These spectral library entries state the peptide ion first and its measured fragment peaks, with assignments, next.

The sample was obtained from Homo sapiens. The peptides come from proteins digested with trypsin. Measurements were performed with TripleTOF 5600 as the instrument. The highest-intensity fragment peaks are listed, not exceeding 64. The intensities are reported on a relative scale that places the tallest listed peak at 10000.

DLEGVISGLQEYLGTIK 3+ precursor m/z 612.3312
86.09 8652 <Imm-L/I>; 102.06 3943 <Imm-E>; 201.12 10000 <a(2)>; 229.12 5190 <b(2)>;
260.20 2612 <y(2)>; 352.17 2830; 358.73 2830; 374.25 2830;
418.27 2612 <y(4)>; 433.23 2830; 450.22 1963; 481.22 2595;
514.25 2595 <b(5)>; 531.30 2595; 531.35 2612 <y(5)>; 559.30 2595;
619.41 2595; 653.70 2595; 666.37 2830; 685.33 2837;
694.41 5190 <y(6)>; 713.38 1731; 756.37 3462; 771.39 1731 <b(8)>;
772.38 1747; 778.45 2830; 780.43 1747; 805.46 1761 <y(7)-H2O>;
823.45 5439 <y(7)>; 827.49 1731; 845.48 1731; 871.29 1731;
880.47 1731; 884.46 5210 <b(9)>; 899.07 1731; 934.47 4343 <y(8)-NH3>;
951.52 5425 <y(8)>; 981.42 1731; 1064.65 1731; 1208.63 1747 <y(11)>;
1303.80 1731
Match probability: 0.99

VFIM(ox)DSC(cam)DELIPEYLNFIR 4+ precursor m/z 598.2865
86.10 5088 <Imm-L/I>; 120.08 1935 <Imm-F>; 136.07 2097; 197.13 1049;
199.10 2883; 207.10 1049; 219.14 1647; 227.10 4299;
227.11 1573; 234.12 1049; 245.08 2866; 247.14 1836 <b(2)>;
262.12 1049; 310.16 1049; 340.18 1311; 358.16 1316;
360.22 1311 <b(3)>; 376.20 1049; 390.16 3696; 390.17 3696;
399.22 1053; 435.26 2417; 435.28 3198 <y(3)>; 436.19 1049;
445.18 1053; 461.25 1053; 507.26 2622 <b(4)>; 514.29 1049;
518.20 1049; 523.20 1049; 526.28 4719 <y(8)^2+>; 532.27 2173;
549.32 10000 <y(4)>; 557.36 1119; 588.31 1049; 622.27 1578;
625.17 1316; 631.36 1321; 645.34 1053; 662.37 1716;
662.41 3794 <y(5)>; 691.34 1053; 738.24 1049; 791.34 857;
817.40 1194; 825.45 5557 <y(6)>; 825.48 3218; 849.28 928;
937.52 1311; 954.47 1906; 954.53 2693; 984.39 2522 <b(8)>;
1049.42 1119 <b(9)-CH4SO>; 1051.51 2386; 1051.54 3486 <y(8)>; 1051.59 5132;
1052.57 2097; 1095.44 1382; 1113.39 1311; 1113.44 2386 <b(9)>;
1226.51 2883 <b(10)>
Match probability: 0.99